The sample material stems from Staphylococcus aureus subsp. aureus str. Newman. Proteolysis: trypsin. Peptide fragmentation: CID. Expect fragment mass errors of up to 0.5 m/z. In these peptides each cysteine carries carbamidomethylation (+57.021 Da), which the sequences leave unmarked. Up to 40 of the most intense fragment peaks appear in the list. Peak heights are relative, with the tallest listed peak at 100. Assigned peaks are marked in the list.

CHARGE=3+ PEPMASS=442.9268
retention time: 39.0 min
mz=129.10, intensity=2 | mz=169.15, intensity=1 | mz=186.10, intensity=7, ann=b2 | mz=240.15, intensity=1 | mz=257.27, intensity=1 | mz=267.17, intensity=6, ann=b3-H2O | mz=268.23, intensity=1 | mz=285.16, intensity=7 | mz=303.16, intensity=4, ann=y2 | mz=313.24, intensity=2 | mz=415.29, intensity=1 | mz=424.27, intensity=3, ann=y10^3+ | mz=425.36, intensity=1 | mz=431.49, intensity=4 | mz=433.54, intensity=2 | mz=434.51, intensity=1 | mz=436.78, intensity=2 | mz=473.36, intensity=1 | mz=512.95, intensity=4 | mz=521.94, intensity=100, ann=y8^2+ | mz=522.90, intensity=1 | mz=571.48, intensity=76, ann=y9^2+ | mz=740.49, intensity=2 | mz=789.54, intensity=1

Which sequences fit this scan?
GKVPRPIFEQR (99%)

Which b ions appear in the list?
b2.